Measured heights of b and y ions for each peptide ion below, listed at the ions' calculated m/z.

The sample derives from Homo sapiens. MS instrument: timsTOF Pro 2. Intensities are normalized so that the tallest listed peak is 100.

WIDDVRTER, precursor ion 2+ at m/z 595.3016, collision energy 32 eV
300.17 68 b2
304.16 26 y2
405.21 17 y3
530.22 93 b4
561.31 71 y4
629.29 26 b5
660.38 44 y5
775.41 29 y6
785.39 20 b6
886.44 38 b7
890.43 92 y7
1003.52 36 y8
1015.48 100 b8

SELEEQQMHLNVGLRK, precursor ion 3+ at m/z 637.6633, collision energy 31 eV
217.08 20 b2
303.21 7 y2
330.17 9 b3
416.30 17 y3
459.21 9 b4
468.79 10 y8++
473.32 9 y4
534.31 7 y9++
556.74 7 b9++
572.39 9 y5
588.25 9 b5
598.34 12 y10++
613.28 5 b10++
662.37 11 y11++
670.30 7 b11++
686.43 21 y6
716.31 6 b6
726.89 54 y12++
791.41 50 y13++
799.51 6 y7
844.37 7 b7
847.95 100 y14++
882.94 7 b15++
912.48 14 y15++
936.57 17 y8
975.41 3 b8
1067.61 6 y9
1112.47 5 b9
1195.67 6 y10

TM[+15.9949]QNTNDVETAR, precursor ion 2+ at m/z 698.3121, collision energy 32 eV
249.09 93 b2
347.20 92 y3
377.15 100 b3
476.25 94 y4
491.19 43 b4
575.31 38 y5
592.24 49 b5
690.34 55 y6
706.28 10 b6
804.38 61 y7
821.31 38 b7
905.43 59 y8
920.38 48 b8
1019.48 72 y9
1049.42 22 b9
1147.53 75 y10
1150.47 19 b10
1221.51 9 b11

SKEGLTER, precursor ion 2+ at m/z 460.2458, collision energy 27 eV
216.13 27 b2
304.16 11 y2
345.18 6 b3
402.20 14 b4
405.21 31 y3
518.29 5 y4
575.31 50 y5
704.36 100 y6
745.37 15 b7
832.45 10 y7

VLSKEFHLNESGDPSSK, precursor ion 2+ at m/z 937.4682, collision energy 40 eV
418.23 100 y4
590.28 47 y6
677.31 72 y7
704.40 49 b6
841.46 39 b7
920.40 77 y9

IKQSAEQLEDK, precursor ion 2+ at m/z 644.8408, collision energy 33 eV
370.24 22 b3
391.18 48 y3
457.28 29 b4
504.27 47 y4
528.31 100 b5
632.33 62 y5
657.36 77 b6
761.37 61 y6
785.42 51 b7
832.40 11 y7
898.50 59 b8
919.44 12 y8
1047.50 35 y9

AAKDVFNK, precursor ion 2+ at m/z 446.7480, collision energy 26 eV
261.16 26 y2
271.18 19 b3
386.20 31 b4
408.22 29 y3
485.27 25 b5
507.29 30 y4
622.32 100 y5
632.34 22 b6
746.38 35 b7
750.41 56 y6
821.45 8 y7

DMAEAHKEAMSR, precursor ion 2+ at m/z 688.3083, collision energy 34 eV
247.07 22 b2
318.11 46 b3
393.19 29 y3
447.15 56 b4
464.23 25 y4
518.19 30 b5
593.27 54 y5
655.25 38 b6
721.37 100 y6
783.35 32 b7
858.43 52 y7
912.39 6 b8
929.46 42 y8
983.43 12 b9
1058.50 24 y9
1114.47 29 b10
1129.54 19 y10

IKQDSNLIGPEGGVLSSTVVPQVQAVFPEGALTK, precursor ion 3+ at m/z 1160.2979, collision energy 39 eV
715.40 24 y7
742.91 39 y14++
792.44 46 y15++
799.43 6 b7
862.47 54 y8
892.50 32 y17++
898.97 29 b18++
912.51 56 b8
948.51 35 b19++
998.04 14 b20++
1032.57 27 y10
1160.13 27 b23++
1160.63 100 y11
1284.19 28 y26++
1309.21 23 b26++
1382.75 27 b27++
1387.76 17 y13
1484.81 27 y14

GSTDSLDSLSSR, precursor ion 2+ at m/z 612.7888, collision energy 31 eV
361.14 73 b4
549.30 54 y5
561.25 24 b6
664.33 37 y6
777.41 24 y7
864.44 100 y8
876.39 79 b9
979.47 52 y9
1080.52 48 y10

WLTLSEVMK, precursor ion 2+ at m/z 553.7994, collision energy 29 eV
278.15 35 y2
300.17 39 b2
401.22 5 b3
506.26 17 y4
593.30 29 y5
601.33 29 b5
706.38 26 y6
730.38 14 b6
807.43 100 y7
829.45 23 b7
920.51 40 y8

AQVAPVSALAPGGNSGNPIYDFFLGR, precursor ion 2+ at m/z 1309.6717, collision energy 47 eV
370.21 82 b4
492.29 96 y4
639.36 60 y5
653.36 100 b7
837.48 68 b9
908.52 35 b10
917.45 45 y7
1127.59 23 y9
1298.65 36 y11

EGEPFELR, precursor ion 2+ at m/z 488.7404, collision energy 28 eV
288.20 12 y2
316.11 11 b3
417.25 24 y3
560.24 1 b5
564.31 41 y4
661.37 100 y5
689.28 7 b6
790.41 9 y6
847.43 11 y7